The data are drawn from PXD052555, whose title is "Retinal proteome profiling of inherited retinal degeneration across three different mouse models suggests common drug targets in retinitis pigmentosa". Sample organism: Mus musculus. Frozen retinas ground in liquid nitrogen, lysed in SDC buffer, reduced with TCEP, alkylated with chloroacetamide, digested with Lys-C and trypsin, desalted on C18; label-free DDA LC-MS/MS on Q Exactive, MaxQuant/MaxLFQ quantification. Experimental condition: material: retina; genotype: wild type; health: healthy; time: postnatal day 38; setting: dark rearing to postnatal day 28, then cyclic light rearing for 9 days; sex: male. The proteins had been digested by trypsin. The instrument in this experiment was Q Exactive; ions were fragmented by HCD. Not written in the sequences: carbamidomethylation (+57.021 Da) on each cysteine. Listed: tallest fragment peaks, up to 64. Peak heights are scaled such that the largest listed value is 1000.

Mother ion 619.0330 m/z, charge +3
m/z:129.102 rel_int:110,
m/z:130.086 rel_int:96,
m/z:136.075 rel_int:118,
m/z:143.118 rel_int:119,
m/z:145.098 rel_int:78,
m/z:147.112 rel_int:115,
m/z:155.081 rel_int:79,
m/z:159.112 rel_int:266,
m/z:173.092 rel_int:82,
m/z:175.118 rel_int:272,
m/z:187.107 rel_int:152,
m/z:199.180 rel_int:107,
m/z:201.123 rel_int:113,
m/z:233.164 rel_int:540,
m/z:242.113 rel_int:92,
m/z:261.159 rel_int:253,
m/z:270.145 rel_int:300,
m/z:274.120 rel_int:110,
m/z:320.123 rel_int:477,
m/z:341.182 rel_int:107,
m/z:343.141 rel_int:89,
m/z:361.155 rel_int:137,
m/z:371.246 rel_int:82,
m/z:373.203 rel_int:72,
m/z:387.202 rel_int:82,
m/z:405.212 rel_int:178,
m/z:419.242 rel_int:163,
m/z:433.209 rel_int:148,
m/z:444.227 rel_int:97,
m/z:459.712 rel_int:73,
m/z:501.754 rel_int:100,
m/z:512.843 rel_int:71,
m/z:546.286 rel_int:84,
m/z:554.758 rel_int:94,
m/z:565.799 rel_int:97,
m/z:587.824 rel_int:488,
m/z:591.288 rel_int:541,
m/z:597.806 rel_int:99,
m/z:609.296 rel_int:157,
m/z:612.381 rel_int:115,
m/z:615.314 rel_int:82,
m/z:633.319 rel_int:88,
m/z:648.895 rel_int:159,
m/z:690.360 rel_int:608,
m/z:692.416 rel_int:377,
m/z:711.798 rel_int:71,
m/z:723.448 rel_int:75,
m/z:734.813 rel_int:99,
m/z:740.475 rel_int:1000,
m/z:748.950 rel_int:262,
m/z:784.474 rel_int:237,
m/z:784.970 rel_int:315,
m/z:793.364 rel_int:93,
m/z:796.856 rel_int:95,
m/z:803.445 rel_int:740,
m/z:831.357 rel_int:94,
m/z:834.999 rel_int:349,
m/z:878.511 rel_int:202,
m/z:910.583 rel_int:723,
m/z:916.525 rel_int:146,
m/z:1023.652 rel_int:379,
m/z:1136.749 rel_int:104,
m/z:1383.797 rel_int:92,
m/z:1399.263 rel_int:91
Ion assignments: y1 +K at 147.112, y6 at 740.475, y8 +GL at 910.583, y9 +L at 1023.652, y10 +L at 1136.749, y11^2 +C at 648.895, y12 +S at 1383.797, y12^2 at 692.416, y13^2 +L at 748.950, y14^2 +A at 784.474, y15^2 +T at 834.999, y16^2 +S at 878.511, b2 +VS at 187.107, y1-H2O at 129.102, y1-NH3 at 130.086, y6-NH3 at 723.448, b3-H2O at 270.145, b4-H2O at 341.182, a2 at 159.112, internal LSC-H2O at 343.141, internal LSC at 361.155, internal CLLG at 444.227, y14^2+i at 784.970
Candidate: VSTALSCLLGLPLRVQK (confidence 99%)
Monoisotopic mass: 1854.0761 Da
Precursor error: +0.6 ppm
Bonds covered: 11 of 16
Protein: RNA 3'-terminal phosphate cyclase (RtcA, Q9D7H3)
Taxon: Mus musculus
Neutral mass: 1854.077 Da